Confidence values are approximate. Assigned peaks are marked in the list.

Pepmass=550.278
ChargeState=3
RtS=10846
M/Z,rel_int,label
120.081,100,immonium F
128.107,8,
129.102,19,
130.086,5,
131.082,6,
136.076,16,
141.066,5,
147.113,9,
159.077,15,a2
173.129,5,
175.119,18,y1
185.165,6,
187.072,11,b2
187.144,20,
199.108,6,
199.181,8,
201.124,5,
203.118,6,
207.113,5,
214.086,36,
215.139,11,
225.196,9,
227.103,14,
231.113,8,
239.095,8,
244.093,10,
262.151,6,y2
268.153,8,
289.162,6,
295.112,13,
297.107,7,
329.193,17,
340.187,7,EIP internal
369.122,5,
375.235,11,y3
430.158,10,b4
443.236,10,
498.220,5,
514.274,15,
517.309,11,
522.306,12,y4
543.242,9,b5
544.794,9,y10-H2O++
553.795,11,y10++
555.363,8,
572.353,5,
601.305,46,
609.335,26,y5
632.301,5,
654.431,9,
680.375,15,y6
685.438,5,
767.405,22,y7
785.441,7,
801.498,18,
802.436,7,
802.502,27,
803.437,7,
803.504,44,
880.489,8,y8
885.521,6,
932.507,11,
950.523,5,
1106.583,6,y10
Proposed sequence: GENEIPELSASFLSR - confident, 99%
Theoretical neutral mass: 1647.8104 Da
Neutral mass: 1647.812 Da

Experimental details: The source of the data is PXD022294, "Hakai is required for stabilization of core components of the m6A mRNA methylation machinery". Biological source: Drosophila melanogaster. Sample conditions: strain: S2R+; material: cells; genotype: control knockdown (lacZ dsRNA). The protein sample was treated with trypsin for digestion. Fragmentation: HCD; instrument: Q Exactive Plus.